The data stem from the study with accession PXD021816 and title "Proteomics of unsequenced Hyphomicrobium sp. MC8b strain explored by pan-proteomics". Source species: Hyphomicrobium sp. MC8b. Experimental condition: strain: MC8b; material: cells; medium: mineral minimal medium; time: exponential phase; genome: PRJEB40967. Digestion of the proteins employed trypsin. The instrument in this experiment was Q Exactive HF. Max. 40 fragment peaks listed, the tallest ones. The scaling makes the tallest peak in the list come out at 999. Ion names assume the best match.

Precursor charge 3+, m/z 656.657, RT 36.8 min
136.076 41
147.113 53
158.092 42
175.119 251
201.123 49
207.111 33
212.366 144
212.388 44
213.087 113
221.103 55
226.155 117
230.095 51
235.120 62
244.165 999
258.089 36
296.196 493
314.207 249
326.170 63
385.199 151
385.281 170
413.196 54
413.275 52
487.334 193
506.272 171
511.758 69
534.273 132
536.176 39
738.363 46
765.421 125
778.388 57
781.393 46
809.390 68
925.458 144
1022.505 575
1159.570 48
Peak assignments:
175.119,y1 +R
487.334,y4 +KIA
765.421,y6 +YD
925.458,y7 +C(cam)
1022.505,y8 +P
511.758,y8++
1159.570,y9 +H
778.388,y13++
413.196,b4
738.363,b7 +PDL
809.390,b8 +A
158.092,y1-NH3
385.199,a4
326.170,int PDL
136.076,immonium Y
Assignment: AGFHPDLAHPC(cam)YDKIAR [confident, 99%]
Mods: carbamidomethylation on C11 | Formula: C88H130N26O24S | Calculated mass: 1966.9472 Da | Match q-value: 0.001 | Protein match: Spermidine/putrescine transport system substrate-binding protein (SAMN04488557_2335, A0A1I7NIJ7) | Precursor neutral mass: 1966.949 Da | Residues whose order the peaks leave open: A1-H4, P5-L7, Y12-D13, K14-A16